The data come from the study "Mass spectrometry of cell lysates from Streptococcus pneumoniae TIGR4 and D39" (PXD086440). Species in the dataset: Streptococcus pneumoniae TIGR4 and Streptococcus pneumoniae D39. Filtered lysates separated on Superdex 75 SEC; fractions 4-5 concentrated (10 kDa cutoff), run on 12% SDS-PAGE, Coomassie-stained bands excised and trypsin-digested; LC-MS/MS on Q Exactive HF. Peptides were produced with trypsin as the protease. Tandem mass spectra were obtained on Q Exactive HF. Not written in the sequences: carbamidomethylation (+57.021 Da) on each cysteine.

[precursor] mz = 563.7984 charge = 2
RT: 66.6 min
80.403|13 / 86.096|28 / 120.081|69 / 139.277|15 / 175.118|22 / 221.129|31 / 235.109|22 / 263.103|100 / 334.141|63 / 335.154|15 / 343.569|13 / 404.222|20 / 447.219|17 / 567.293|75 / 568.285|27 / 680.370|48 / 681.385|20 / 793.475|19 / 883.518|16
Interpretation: FDALLYATGR, 99%
Formula: C52H79N13O15 | Calculated monoisotopic mass: 1125.5819 Da | Matched intensity: 73% | Backbone bonds with an ion: 6 of 9 | Protein: Oxidoreductase, pyridine nucleotide-disulfide, class I (SPD_1415, A0A0H2ZMK9) | Protein positions: 242-251 | Taxon: Streptococcus pneumoniae | Measured neutral mass: 1125.582 Da | Order not shown by the fragments: F1-D2, A7-G9
Explained peaks:
175.118 y1
404.222 y4
567.293 y5
680.370 y6
263.103 b2
334.141 b3
447.219 b4
235.109 a2
86.096 immonium L/I
120.081 immonium F